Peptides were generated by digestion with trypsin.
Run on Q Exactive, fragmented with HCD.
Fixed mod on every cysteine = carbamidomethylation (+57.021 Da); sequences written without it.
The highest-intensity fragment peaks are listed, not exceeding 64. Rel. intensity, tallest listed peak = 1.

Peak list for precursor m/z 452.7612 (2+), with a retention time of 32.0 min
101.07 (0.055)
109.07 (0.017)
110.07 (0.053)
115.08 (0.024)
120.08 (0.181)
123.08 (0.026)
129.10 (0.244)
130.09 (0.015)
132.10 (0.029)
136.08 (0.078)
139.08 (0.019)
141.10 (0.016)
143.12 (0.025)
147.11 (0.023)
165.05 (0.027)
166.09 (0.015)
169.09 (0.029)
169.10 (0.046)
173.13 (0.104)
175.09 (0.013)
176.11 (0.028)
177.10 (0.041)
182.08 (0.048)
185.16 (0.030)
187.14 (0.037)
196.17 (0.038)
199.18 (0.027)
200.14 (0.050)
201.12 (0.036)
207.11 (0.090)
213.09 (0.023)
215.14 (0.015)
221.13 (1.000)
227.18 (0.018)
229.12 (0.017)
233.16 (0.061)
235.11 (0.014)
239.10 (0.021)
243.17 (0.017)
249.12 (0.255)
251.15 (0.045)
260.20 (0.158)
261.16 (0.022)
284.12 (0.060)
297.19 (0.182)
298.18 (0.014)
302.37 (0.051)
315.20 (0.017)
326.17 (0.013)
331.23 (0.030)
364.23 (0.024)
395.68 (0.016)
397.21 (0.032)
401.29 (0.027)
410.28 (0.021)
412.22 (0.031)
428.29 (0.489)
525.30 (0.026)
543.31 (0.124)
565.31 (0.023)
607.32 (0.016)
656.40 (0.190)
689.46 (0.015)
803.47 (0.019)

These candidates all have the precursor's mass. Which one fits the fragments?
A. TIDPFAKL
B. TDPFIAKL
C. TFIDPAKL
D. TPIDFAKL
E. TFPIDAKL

Candidate C. Count the b and y ions that match: 5 for A, 4 for B, 8 for C, 4 for D and 6 for E.

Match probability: 99%
Peak identities: 221.13 a2, 428.29 y4, 249.12 b2, 656.40 y6, 297.19 internal-PAK, 120.08 F immonium, 260.20 y2, 543.31 y5, 233.16 internal-FI-CO, 284.12 internal-DPA, 200.14 internal-AK, 169.10 internal-PA, 201.12 internal-ID-CO, 397.21 internal-IDPA, 412.22 internal-DPAK, 331.23 y3, 132.10 y1, 525.30 y5-H2O, 213.09 internal-DP, 261.16 internal-FI, 410.28 y4-H2O, 803.47 y7, 229.12 internal-ID, 243.17 y2-NH3, 141.10 internal-PA-CO, 326.17 internal-IDP